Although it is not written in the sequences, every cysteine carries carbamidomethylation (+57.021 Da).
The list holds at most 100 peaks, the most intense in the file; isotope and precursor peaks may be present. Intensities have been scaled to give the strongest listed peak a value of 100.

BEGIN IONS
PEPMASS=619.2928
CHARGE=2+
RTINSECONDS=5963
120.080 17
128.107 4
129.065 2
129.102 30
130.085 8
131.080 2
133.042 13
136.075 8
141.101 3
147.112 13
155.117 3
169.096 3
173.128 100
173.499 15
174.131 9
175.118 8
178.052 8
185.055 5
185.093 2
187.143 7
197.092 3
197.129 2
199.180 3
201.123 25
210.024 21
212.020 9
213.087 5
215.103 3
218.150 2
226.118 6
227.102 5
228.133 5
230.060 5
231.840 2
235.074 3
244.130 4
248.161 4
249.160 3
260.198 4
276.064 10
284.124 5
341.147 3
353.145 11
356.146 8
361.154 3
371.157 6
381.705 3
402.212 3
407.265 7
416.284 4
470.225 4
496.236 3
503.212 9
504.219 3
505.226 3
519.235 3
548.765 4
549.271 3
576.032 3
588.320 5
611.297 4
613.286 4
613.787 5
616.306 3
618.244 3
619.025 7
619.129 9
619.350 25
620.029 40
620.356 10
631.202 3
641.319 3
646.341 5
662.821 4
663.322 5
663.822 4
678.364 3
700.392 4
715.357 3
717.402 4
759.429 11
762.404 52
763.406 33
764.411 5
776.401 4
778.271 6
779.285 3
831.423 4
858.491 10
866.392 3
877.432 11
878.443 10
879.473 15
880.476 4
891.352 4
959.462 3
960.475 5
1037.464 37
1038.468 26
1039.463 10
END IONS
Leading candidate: TVCDPEEFLK
Match confidence: confident
Modifications: only the fixed ones
Molecular formula: C54H84N12O19S
Monoisotopic mass: 1236.5696 Da
Mass error: +1.1 ppm
Intensity explained: 51%
Bond coverage: 6 of 9
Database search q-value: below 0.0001
Protein: Rho guanine nucleotide exchange factor 6 (Arhgef6, Q8K4I3)
Position in protein: 23-32
Organism: Mus musculus
Order not fixed by the main ion series: T1-V2, P5-E7
Peak identities: 173.128 a2; 762.404 y6; 1037.464 y8; 763.406 y6 13C; 129.102 y1-H2O; 1038.468 y8 13C; 201.123 b2; 120.080 imm. F; 133.042 imm. C(cam); 147.112 y1; 877.432 y7; 1039.463 y8 13C2; 276.064 int(CD); 503.212 int(PEEF); 174.131 a2 13C; 130.085 y1-NH3; 356.146 int(PEE); 407.265 y3; 764.411 y6 13C2; 227.102 int(PE); 213.087 int(DP); 260.198 y2; 381.705 y6 2+; 519.235 y8 2+; 361.154 b3; 504.219 int(PEEF) 13C; 185.093 int(DP-CO)

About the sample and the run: The sample analysed here came from Mus musculus. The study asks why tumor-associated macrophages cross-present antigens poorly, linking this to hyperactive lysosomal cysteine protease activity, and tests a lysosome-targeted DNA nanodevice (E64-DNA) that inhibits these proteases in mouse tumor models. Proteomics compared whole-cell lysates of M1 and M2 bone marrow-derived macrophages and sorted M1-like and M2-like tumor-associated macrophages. enzyme=trypsin. Spectra were acquired by HCD fragmentation; the instrument was Orbitrap Fusion Lumos.